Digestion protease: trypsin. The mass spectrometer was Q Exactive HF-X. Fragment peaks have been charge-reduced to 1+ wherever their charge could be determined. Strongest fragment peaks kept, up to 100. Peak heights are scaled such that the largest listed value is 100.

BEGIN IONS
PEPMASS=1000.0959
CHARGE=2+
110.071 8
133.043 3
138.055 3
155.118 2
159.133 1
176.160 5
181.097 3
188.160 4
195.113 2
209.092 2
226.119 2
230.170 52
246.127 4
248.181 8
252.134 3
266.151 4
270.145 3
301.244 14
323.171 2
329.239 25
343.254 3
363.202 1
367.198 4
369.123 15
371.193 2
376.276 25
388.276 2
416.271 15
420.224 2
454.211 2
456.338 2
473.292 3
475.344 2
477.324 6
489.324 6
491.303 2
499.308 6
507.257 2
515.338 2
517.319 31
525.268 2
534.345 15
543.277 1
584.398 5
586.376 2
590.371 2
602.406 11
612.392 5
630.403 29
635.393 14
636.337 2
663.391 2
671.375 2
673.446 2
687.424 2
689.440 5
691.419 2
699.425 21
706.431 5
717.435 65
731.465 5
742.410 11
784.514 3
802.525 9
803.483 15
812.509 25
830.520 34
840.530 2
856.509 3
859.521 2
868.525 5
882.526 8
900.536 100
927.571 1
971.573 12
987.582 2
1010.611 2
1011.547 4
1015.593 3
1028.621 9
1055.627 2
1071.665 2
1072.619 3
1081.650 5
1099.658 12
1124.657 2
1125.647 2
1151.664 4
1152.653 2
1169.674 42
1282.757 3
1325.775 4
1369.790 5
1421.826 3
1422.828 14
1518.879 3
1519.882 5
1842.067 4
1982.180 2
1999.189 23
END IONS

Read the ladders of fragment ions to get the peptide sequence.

For the precursor at m/z 1000.0959 in charge state 2+, the neutral mass is 1998.177 Da.

Take water plus a proton (19.018) as the start and read the y series from the C-terminus:
y1 376.276: +357.258 = K(+229.16)
y2 477.324: +101.048 = T
y3 534.345: +57.021 = G
y4 635.393: +101.048 = T
y5 706.431: +71.038 = A
y6 803.483: +97.052 = P
y7 900.536: +97.053 = P
y8 971.573: +71.037 = A
y9 1072.619: +101.046 = T
y10 1169.674: +97.055 = P
y11 1282.757: +113.083 = L/I
y12 1369.790: +87.033 = S
Gap between the last y ion and the whole peptide (MH+): 629.39 = an unresolved gap

The b series is read from the N-terminus and starts from a proton (1.007):
b1 329.239: +328.232 = V with the terminal +229.16
b2 416.271: +87.032 = S
b3 517.319: +101.048 = T
b4 630.403: +113.084 = L/I
b5 717.435: +87.032 = S
b6 830.520: +113.085 = L/I
b7 927.571: +97.051 = P
b8 1028.621: +101.050 = T
b9 1099.658: +71.037 = A

The peptide matched here is [TMT6plex]-VSTISLPTAPPATGTK[TMT6plex]; its mass is calculated as 1998.177 Da. The mass differences alone cannot distinguish L from I.

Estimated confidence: 0.99
Matched peaks: 195.113 internal PP; 230.170 whole tag; 252.134 internal PTA-H2O; 266.151 internal APP; 270.145 internal PTA; 301.244 a1+; 329.239 b1+; 367.198 internal PTAP; 376.276 y1+; 388.276 a2+; 416.271 b2+; 477.324 y2+; 489.324 a3+; 499.308 b3-H2O+; 517.319 b3+; 525.268 internal PPATGT; 534.345 y3+; 602.406 a4+; 612.392 b4-H2O+; 630.403 b4+; 635.393 y4+; 689.440 a5+; 699.425 b5-H2O+; 706.431 y5+; 717.435 b5+; 802.525 a6+; 803.483 y6+; 812.509 b6-H2O+; 830.520 b6+; 882.526 y7-H2O+; 900.536 y7+; 927.571 b7+; 971.573 y8+; 1010.611 b8-H2O+; 1028.621 b8+; 1071.665 a9+; 1072.619 y9+; 1081.650 b9-H2O+; 1099.658 b9+; 1151.664 y10-H2O+; 1152.653 y10-NH3+; 1169.674 y10+; 1282.757 y11+; 1369.790 y12+; 1999.189 parent+